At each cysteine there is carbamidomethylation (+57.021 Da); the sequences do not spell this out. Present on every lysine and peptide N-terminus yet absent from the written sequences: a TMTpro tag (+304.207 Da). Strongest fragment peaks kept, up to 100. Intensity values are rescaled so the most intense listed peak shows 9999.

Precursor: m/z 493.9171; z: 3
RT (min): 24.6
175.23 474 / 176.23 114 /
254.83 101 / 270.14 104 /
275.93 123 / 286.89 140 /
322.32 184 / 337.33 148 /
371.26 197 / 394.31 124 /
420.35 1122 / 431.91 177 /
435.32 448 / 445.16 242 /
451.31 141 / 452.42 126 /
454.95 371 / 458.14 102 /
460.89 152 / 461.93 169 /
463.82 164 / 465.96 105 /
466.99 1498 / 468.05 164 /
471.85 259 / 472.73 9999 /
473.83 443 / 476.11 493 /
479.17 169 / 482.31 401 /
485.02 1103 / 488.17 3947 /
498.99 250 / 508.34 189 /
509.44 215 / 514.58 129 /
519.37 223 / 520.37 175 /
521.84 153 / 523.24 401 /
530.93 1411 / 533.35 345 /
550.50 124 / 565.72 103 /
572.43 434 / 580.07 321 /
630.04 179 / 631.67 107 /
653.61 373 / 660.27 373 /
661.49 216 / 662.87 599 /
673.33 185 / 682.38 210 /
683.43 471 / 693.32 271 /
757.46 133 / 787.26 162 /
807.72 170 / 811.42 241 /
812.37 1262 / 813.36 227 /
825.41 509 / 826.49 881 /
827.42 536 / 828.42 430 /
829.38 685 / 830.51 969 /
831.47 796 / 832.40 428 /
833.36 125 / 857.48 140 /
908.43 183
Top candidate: DLCNTHLM[+15.9949]R
Certainty: confident
Calculated monoisotopic mass: 1478.7295 Da
Matched intensity: 25%
Backbone bonds with an ion: 7 of 8
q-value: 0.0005
Source protein: DNA-dependent protein kinase catalytic subunit (PRKDC, P78527)
Observed mass: 1478.729 Da
Stretches of unproven order: N4-T5
Peak labels:
* 175.23 = y1
* 435.32 = y3
* 572.43 = y4
* 530.93 = y8++
* 420.35 = b1
* 533.35 = b2
* 693.32 = b3
* 454.95 = b5++
* 580.07 = b7++
* 653.61 = b8++
* 488.17 = precursor-H2O+++

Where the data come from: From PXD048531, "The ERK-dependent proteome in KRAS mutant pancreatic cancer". Organism of origin: Homo sapiens. The sample: material: cultured cells; health: pancreatic ductal adenocarcinoma (KRAS mutant); extract: total peptides (global proteome); multiplexed conditions: SCH772984 1 uM vs vehicle (DMSO), 1 h and 24 h; fraction: 15. The protein sample was treated with trypsin for digestion. Fragmentation was carried out by CID, with Orbitrap Fusion Lumos as the instrument. Fragments were measured at unit resolution, so match them within 0.5 m/z.